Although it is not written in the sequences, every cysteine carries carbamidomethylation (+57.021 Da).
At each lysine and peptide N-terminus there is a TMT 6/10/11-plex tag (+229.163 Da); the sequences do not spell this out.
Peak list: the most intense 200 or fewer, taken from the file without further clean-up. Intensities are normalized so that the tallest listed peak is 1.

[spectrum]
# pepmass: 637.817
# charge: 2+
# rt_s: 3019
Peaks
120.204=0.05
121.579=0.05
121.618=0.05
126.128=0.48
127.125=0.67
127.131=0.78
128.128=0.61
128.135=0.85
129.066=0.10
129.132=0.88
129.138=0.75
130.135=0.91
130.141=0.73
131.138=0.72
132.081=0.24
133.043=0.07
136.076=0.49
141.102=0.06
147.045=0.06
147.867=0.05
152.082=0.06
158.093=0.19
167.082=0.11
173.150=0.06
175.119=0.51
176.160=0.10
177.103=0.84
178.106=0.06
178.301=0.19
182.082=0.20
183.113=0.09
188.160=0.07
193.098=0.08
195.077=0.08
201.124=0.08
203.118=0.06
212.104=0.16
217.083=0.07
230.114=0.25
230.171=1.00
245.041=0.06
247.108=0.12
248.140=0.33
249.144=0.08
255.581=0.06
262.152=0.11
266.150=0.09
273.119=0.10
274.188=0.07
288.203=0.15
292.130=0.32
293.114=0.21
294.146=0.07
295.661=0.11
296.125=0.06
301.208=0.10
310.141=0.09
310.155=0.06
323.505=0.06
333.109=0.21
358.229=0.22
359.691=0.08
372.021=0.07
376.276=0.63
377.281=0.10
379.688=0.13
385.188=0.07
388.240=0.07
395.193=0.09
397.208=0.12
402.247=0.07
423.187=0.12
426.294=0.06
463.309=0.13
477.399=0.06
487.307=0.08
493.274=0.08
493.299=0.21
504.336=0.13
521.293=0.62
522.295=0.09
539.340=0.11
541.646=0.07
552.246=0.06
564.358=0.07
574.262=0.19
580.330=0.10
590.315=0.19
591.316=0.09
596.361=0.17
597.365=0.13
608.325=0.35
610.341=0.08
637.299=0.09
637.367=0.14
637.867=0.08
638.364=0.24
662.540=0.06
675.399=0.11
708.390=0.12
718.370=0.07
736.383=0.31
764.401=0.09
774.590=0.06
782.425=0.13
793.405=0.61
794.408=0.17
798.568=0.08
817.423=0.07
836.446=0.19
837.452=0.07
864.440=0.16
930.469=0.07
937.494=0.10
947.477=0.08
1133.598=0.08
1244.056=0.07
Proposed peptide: AGYSQGATQY
Estimated confidence: secure, 99%
Molecular formula: C53[13C]4H84N13[15N]O19
Share of listed intensity explained: 60%
Bonds covered: 9 of 9
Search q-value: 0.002
Protein: Zinc finger RNA-binding protein (Zfr, O88532)
Position in protein: 192-201
Species: Mus musculus
Observed mass: 1273.619 Da
Termini: one end was not made by the enzyme
Order not shown by the fragments: none
Peak assignments:
y1	182.082
y2	310.141
b1	301.208
b2	358.229
b3	521.293
b4	608.325
b5	736.383
b6	793.405
b7	864.440
y2-H2O	292.130
y2-NH3	293.114
b4-H2O	590.315
b5-H2O	718.370
b8-H2O	947.477
a3	493.299
a4	580.330
a5	708.390
a7	836.446
int GAT-H2O	212.104
int GAT	230.114
int SQG	273.119
imm Y	136.076
intact tag	230.171
reporter	126.128
reporter	127.125
reporter	127.131
reporter	128.128
reporter	128.135
reporter	129.132
reporter	129.138
reporter	130.135
reporter	130.141
reporter	131.138
b3 iso1	522.295
b4-H2O iso1	591.316
b6 iso1	794.408
a7 iso1	837.452

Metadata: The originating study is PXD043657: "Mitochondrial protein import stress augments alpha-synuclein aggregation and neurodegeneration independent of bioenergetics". The sample was sourced from Mus musculus. Sample conditions: material: spinal cord, Triton X-100 insoluble fraction; extract: 0.5% Triton X-100 insoluble fraction. The protein sample was treated with trypsin for digestion. The instrument used was Orbitrap Fusion Lumos.